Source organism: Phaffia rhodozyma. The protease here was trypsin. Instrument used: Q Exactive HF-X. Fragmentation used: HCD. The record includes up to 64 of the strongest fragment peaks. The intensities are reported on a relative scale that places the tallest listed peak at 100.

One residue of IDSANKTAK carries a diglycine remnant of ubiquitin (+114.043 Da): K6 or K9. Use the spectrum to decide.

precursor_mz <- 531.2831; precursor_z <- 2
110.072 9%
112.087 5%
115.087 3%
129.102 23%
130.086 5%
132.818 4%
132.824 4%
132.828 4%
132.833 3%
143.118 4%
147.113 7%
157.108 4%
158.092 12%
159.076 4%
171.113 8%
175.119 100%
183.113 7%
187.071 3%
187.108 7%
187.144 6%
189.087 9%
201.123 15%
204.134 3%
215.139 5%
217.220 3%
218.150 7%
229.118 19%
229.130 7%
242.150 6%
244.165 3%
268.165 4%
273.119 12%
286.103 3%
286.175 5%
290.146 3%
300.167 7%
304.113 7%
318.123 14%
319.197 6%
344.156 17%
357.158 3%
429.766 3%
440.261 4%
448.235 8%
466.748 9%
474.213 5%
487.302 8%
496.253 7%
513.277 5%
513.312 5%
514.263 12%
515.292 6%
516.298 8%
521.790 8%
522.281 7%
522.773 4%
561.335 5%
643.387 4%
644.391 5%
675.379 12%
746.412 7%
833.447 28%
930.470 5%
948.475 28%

Evidence: y(1) at 147.113, y(2) at 218.150 and y(3) at 319.197. Fits K6. Does not fit K9. The location is K6: IDSANK[GG]TAK.

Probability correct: 0.99
Fragment ions: y(1)-H2O (129.102) | y(1)-NH3 (130.086) | y(1) (147.113) | a(2) (201.123) | y(2) (218.150) | b(2) (229.118) | internal SAN (273.119) | y(3) (319.197) | precursor-H2O²⁺ (522.281) | precursor-NH3²⁺ (522.773) | y(4) (561.335) | y(5) (675.379) | y(6) (746.412) | y(7) (833.447) | y(8)-H2O (930.470) | y(8) (948.475)